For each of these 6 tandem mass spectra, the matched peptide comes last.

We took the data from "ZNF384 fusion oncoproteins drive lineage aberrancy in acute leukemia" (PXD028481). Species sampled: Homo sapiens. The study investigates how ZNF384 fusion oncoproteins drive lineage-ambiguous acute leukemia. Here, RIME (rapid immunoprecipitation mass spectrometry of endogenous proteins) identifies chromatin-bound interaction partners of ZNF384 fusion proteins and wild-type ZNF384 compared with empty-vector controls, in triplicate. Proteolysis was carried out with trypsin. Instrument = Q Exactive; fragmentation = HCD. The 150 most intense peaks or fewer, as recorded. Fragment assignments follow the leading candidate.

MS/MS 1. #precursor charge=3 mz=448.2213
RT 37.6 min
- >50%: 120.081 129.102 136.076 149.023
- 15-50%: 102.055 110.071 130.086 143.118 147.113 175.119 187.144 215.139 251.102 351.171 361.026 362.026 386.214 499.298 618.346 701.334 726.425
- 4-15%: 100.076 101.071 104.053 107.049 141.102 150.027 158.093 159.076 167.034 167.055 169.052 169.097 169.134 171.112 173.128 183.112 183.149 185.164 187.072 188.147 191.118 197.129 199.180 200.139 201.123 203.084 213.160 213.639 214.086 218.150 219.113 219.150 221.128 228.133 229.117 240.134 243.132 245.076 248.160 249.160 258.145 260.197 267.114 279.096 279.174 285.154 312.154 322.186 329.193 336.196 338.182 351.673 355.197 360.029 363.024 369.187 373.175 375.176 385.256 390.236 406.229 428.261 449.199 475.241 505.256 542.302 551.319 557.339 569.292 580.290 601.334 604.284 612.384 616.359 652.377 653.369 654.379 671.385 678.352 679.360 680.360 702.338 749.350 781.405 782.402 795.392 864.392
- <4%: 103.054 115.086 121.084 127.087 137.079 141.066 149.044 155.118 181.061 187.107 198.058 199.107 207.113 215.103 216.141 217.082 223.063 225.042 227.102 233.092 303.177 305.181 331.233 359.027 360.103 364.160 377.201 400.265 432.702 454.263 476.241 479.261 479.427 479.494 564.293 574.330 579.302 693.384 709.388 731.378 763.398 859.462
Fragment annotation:
175.119 → y1+
475.241 → y3+
604.284 → y4+
701.334 → y5+
351.171 → y5++
864.392 → y6+
432.702 → y6++
215.139 → b2+
158.093 → y1-NH3+
197.129 → b2-H2O+
187.144 → a2+
102.055 → Imm-E
136.076 → Imm-Y
137.079 → Imm-Y iso1
188.147 → a2+ iso1
216.141 → b2+ iso1
351.673 → y5++ iso1
476.241 → y3+ iso1
702.338 → y5+ iso1
Interpretation: TLYTYPENWR
Confidence: 90%
Formula: C63H87N15O18 | Precursor error: +5.0 ppm | Source protein: Elongation factor 1-gamma (EEF1G, P26641) | Residues whose order the peaks leave open: T1-L2, Y3-T4, N8-W9

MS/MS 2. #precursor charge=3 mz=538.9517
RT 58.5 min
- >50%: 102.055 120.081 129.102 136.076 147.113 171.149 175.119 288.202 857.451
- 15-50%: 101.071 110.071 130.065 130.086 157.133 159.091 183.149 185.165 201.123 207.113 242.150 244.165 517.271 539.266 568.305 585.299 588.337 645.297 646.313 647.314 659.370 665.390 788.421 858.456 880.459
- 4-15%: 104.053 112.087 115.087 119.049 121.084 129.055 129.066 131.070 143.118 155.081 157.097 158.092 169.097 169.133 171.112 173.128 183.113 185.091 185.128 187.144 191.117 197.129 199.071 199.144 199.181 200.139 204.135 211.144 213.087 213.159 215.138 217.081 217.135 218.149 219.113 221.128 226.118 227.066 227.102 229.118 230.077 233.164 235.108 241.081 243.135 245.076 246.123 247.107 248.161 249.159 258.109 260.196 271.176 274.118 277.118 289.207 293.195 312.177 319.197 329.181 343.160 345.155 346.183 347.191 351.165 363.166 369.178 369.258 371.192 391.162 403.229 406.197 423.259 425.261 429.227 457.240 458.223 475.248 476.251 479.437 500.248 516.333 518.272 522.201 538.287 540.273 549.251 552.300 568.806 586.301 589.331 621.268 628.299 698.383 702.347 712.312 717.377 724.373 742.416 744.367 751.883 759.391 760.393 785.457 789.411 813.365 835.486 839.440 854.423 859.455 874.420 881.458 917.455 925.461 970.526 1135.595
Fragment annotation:
147.113 → y1+
218.149 → y2+
347.191 → y3+
475.248 → y4+
588.337 → y5+
659.370 → y6+
917.455 → y8+
585.299 → b5+
698.383 → b6+
129.102 → y1-H2O+
130.086 → y1-NH3+
200.139 → y2-H2O+
201.123 → y2-NH3+
329.181 → y3-H2O+
457.240 → y4-H2O+
458.223 → y4-NH3+
226.118 → b2-NH3+
101.071 → Imm-Q
102.055 → Imm-E
476.251 → y4+ iso1
586.301 → b5+ iso1
Interpretation: NKLNDLEEALQQ[Deamidated]AK
Confidence: 85%
Also possible: other (confidence 15%)
Formula: C68H115N19O26 | Precursor error: +4.5 ppm | Source protein: Keratin, type II cytoskeletal 2 epidermal (KRT2, P35908) | Residues whose order the peaks leave open: N1-D5

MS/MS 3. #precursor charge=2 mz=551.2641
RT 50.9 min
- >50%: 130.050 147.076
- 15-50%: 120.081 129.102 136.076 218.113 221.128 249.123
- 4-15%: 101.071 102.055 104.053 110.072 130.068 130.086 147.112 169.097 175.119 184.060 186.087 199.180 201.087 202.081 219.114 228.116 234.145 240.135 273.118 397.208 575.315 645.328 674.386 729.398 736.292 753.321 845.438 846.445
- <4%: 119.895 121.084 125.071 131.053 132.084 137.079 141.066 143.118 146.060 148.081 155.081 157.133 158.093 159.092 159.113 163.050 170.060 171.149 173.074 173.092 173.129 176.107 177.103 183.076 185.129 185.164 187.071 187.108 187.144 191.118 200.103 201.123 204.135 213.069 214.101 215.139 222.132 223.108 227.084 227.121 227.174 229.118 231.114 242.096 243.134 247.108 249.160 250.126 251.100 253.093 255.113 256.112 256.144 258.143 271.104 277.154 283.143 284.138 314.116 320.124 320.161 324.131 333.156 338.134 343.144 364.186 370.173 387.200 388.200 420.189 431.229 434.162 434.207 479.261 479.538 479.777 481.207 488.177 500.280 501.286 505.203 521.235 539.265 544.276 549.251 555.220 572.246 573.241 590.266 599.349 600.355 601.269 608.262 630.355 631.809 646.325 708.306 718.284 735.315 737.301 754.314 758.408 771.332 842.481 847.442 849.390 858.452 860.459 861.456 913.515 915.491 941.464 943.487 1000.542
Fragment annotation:
147.076 → y1+
218.113 → y2+
249.123 → b2+
320.161 → b3+
434.207 → b4+
521.235 → b5+
608.262 → b6+
771.332 → b7+
130.050 → y1-NH3+
200.103 → y2-H2O+
201.087 → y2-NH3+
231.114 → b2-H2O+
753.321 → b7-H2O+
221.128 → a2+
157.133 → internal-LA-CO
158.093 → internal-AN-CO
185.129 → internal-LA
186.087 → internal-AN
191.118 → internal-FA-CO
202.081 → internal-NS
219.114 → internal-FA
223.108 → internal-SY-CO
249.160 → internal-YL-CO
251.100 → internal-SY
273.118 → internal-ANS
277.154 → internal-YL
320.124 → internal-SSY-H2O
333.156 → internal-FAN
338.134 → internal-SSY
364.186 → internal-SYL
420.189 → internal-FANS
101.071 → Imm-Q
120.081 → Imm-F
136.076 → Imm-Y
121.084 → Imm-F iso1
131.053 → y1-NH3+ iso1
137.079 → Imm-Y iso1
148.081 → y1+ iso1
222.132 → a2+ iso1
250.126 → b2+ iso1
Interpretation: TFANSSYLAQ
Confidence: 99%
Formula: C49H72N12O17 | Precursor error: -0.2 ppm | Source protein: Zinc finger protein 384 (ZNF384, Q8TF68) | Residues whose order the peaks leave open: T1-F2

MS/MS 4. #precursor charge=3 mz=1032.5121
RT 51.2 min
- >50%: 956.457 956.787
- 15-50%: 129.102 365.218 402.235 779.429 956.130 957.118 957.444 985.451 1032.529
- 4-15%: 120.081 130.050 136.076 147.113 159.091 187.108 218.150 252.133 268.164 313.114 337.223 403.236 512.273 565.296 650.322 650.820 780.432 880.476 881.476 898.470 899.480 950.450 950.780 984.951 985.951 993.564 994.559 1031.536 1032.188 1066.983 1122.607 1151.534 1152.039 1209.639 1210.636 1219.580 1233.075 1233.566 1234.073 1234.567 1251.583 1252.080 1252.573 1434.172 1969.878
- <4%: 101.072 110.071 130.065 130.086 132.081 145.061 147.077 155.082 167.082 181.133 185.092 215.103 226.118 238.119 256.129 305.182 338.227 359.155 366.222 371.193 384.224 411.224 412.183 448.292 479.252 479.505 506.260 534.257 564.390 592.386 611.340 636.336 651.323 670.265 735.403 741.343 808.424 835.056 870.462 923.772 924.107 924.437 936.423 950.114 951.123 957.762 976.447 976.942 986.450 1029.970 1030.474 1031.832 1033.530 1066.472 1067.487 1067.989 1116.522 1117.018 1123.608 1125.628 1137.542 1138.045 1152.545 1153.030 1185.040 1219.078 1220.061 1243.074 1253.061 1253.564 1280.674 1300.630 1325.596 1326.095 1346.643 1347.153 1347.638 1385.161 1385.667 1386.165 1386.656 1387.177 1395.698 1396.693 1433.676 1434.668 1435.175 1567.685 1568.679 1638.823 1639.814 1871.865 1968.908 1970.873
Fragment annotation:
147.113 → y1+
218.150 → y2+
305.182 → y3+
402.235 → y4+
565.296 → y5+
636.336 → y6+
808.424 → y8+
650.322 → y12++
1871.865 → y18+
936.423 → y18++
1968.908 → y19+
984.951 → y19++
1066.472 → y20++
1251.583 → y24++
1385.161 → y27++
923.772 → y27+++
1433.676 → y28++
592.386 → b6+
1125.628 → b11+
1346.643 → b26++
129.102 → y1-H2O+
130.086 → y1-NH3+
384.224 → y4-H2O+
976.447 → y19-NH3++
1243.074 → y24-NH3++
564.390 → a6+
238.119 → internal-PSA-H2O
252.133 → internal-PPG
256.129 → internal-PSA
268.164 → internal-PGL
359.155 → internal-DATA
365.218 → internal-PPGL
371.193 → internal-PSSV
534.257 → internal-PSSVY
136.076 → Imm-Y
366.222 → internal-PPGL iso1
403.236 → y4+ iso1
650.820 → y12++ iso1
651.323 → y12++ iso2
924.107 → y27+++ iso1
924.437 → y27+++ iso2
976.942 → y19-NH3++ iso1
985.451 → y19++ iso1
985.951 → y19++ iso2
986.450 → y19++ iso3
1252.080 → y24++ iso1
1252.573 → y24++ iso2
1347.153 → b26++ iso1
1385.667 → y27++ iso1
1386.165 → y27++ iso2
1386.656 → y27++ iso3
1434.172 → y28++ iso1
1434.668 → y28++ iso2
1435.175 → y28++ iso3
Interpretation: KVPPGLPSSVYPPSSGEDYGRDATAYPSAK selected as M+2
Confidence: 90%
Formula: C138H209N35O46 | Source protein: Transcription factor E2-alpha (TCF3, P15923) | Residues whose order the peaks leave open: K1-V2, P4-L6, P7-V10, P13-D18, Y19-D22, A23-T24

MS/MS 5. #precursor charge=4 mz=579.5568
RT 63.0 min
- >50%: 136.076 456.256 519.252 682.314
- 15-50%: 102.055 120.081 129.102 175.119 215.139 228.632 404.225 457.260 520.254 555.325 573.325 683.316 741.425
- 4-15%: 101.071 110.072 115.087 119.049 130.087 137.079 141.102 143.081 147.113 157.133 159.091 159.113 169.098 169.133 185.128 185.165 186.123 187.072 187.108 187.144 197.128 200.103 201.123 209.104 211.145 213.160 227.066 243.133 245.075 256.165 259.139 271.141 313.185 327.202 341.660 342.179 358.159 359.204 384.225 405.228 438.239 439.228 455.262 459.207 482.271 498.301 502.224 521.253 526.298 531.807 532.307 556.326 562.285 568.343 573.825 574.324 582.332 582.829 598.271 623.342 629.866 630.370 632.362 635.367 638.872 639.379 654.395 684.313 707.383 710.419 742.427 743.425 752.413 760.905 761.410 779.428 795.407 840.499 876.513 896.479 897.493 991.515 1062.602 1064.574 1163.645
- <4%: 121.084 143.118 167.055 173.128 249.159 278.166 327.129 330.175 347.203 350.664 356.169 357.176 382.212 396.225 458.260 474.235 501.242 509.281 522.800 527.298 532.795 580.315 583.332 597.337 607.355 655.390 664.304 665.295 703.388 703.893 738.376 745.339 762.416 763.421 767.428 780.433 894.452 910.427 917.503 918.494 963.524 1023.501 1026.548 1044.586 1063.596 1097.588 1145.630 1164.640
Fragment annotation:
175.119 → y1+
347.203 → y3+
404.225 → y4+
519.252 → y5+
682.314 → y6+
341.660 → y6++
795.407 → y7+
910.427 → y8+
186.123 → b2+
498.301 → b5+
635.367 → b6+
382.212 → b7++
876.513 → b8+
963.524 → b9+
482.271 → b9++
1062.602 → b10+
531.807 → b10++
1163.645 → b11+
582.332 → b11++
638.872 → b12++
703.388 → b13++
760.905 → b14++
259.139 → y2-NH3+
330.175 → y3-NH3+
501.242 → y5-H2O+
502.224 → y5-NH3+
664.304 → y6-H2O+
665.295 → y6-NH3+
169.098 → b2-NH3+
1044.586 → b10-H2O+
522.800 → b10-H2O++
1145.630 → b11-H2O+
573.325 → b11-H2O++
629.866 → b12-H2O++
159.113 → internal-SV-CO
173.128 → internal-LS-CO
187.108 → internal-SV
187.144 → internal-TL-CO
197.128 → internal-TL-H2O
201.123 → internal-LS
215.139 → internal-TL
227.066 → internal-ED-H2O
243.133 → internal-LE
245.075 → internal-ED
313.185 → internal-NVV
358.159 → internal-LED
459.207 → internal-TLED
101.071 → Imm-Q
102.055 → Imm-E
110.072 → Imm-H
136.076 → Imm-Y
137.079 → Imm-Y iso1
405.228 → y4+ iso1
520.254 → y5+ iso1
521.253 → y5+ iso2
532.307 → b10++ iso1
573.825 → b11-H2O++ iso1
574.324 → b11-H2O++ iso2
582.829 → b11++ iso1
583.332 → b11++ iso2
630.370 → b12-H2O++ iso1
683.316 → y6+ iso1
684.313 → y6+ iso2
703.893 → b13++ iso1
761.410 → b14++ iso1
1063.596 → b10+ iso1
1164.640 → b11+ iso1
Interpretation: GKNVVHQLSVTLEDLYN[Deamidated]GATR
Confidence: 99%
Formula: C100H163N29O34 | Precursor error: +2.7 ppm | Source protein: DnaJ homolog subfamily A member 1 (DNAJA1, P31689) | Residues whose order the peaks leave open: G1-K2, N3-V5, A19-T20

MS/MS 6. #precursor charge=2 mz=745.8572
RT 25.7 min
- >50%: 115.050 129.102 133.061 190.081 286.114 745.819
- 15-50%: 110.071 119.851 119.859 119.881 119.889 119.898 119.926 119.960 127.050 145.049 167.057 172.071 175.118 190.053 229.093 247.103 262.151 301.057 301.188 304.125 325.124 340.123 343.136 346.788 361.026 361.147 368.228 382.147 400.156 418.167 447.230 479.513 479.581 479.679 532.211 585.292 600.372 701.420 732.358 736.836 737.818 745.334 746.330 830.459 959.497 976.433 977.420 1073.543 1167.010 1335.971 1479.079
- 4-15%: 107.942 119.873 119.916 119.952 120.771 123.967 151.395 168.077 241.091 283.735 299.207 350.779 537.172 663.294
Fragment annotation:
133.061 → y2+
190.081 → y3+
247.103 → y4+
304.125 → y5+
361.147 → y6+
418.167 → y7+
532.211 → y9+
299.207 → b3+
600.372 → b6+
701.420 → b7+
830.459 → b8+
959.497 → b9+
1073.543 → b11+
115.050 → y2-H2O+
172.071 → y3-H2O+
229.093 → y4-H2O+
368.228 → b4-H2O+
585.292 → b13-H2O++
Interpretation: KVASTLTEEGGGGGGGGG
Confidence: 99%
Formula: C59H99N19O26 | Precursor error: -0.7 ppm | Source protein: Zinc finger protein 384 (ZNF384, Q8TF68) | Residues whose order the peaks leave open: K1-A3, S4-L6